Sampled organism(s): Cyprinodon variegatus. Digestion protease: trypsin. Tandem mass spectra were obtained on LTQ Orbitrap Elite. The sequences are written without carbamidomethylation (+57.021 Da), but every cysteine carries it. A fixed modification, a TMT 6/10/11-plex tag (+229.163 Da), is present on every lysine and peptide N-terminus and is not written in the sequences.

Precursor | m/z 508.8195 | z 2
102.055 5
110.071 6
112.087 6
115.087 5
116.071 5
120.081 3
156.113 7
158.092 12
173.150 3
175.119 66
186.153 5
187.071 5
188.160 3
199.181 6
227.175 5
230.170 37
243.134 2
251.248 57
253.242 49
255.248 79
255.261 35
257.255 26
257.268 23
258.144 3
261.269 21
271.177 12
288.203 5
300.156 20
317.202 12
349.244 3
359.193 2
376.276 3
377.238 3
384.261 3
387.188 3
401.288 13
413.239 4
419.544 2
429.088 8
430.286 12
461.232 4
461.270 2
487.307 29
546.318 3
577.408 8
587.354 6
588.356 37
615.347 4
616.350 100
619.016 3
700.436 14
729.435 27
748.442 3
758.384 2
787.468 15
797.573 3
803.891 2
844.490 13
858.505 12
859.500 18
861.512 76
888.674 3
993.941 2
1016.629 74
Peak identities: y1 +R = 175.119, y2 +L = 288.203, y3 +L = 401.288, y5 +GE = 587.354, y6 +L = 700.436, b1 +S = 317.202, b2 +L = 430.286, b3 +G = 487.307, b4 +E = 616.350, b5 +L = 729.435, y1-17 = 158.092, y2-17 = 271.177, y3-17 = 384.261, a4 = 588.356, prec = 1016.629, internal LGE = 300.156, internal LGEL = 413.239, imm. E = 102.055, imm. R-17 = 112.087, cleaved tag = 230.170
Putative IDs:
1. SLGELLR (confidence 0.98)
Molecular formula: C42[13C]4H82N11[15N]O13 | Precursor error: +1.5 ppm | Explained intensity: 47% | Precursor neutral mass: 1015.624 Da | Order not shown by the fragments: none